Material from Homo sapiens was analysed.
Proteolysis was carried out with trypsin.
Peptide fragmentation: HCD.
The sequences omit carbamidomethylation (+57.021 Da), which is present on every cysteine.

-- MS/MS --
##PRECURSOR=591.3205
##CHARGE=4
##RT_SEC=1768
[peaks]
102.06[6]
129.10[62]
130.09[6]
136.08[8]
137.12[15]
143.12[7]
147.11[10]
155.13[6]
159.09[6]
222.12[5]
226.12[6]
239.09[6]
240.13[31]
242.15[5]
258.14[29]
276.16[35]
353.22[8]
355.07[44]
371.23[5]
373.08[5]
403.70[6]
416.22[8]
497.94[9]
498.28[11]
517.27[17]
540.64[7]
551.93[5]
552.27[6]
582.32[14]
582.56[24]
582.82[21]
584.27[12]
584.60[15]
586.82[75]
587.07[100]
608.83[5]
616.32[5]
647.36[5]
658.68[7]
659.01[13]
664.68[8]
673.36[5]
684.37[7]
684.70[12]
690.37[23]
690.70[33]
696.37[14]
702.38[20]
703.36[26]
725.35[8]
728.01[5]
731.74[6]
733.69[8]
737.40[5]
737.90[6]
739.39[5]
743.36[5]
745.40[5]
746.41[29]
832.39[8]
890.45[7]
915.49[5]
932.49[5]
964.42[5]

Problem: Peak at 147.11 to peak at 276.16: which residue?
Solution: A difference of 129.05 is observed; it matches glutamate (E), residue mass 129.04.

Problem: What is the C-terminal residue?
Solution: K, that is, lysine.

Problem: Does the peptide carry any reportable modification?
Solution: None to report.

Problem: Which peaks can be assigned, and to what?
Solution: 147.11 = y1+ +K, 276.16 = y2+ +E, 890.45 = y7+, 647.36 = y10++ +FKK, 746.41 = y12++ +PT, 497.94 = y12+++, 540.64 = y13+++ +K, 932.49 = y15++ +ED, 664.68 = y16+++ +Q, 702.38 = y17+++ +L, 258.14 = b2+ +EK, 371.23 = b3+ +L, 743.36 = b6+ +QED, 696.37 = b17+++, 739.39 = b18+++ +E, 129.10 = y1-H2O+, 130.09 = y1-NH3+, 737.40 = y12-H2O++, 737.90 = y12-NH3++, 240.13 = b2-H2O+, 353.22 = b3-H2O+, 725.35 = b6-H2O+, 102.06 = a1+, 586.82 = prec-H2O++++, 587.07 = prec-NH3++++, 498.28 = y12+++ isotope

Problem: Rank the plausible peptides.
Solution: {"EKLQEDKPTFKKEEIKDEK": "99%"}

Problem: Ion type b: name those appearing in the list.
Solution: b2, b3, b6, b17 and b18.

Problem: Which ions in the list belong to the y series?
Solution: y1, y2, y7, y10, y12, y13, y15, y16 and y17.

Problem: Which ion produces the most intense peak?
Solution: m/z 587.07 is identified as prec-NH3++++, representing the whole peptide after loss of ammonia.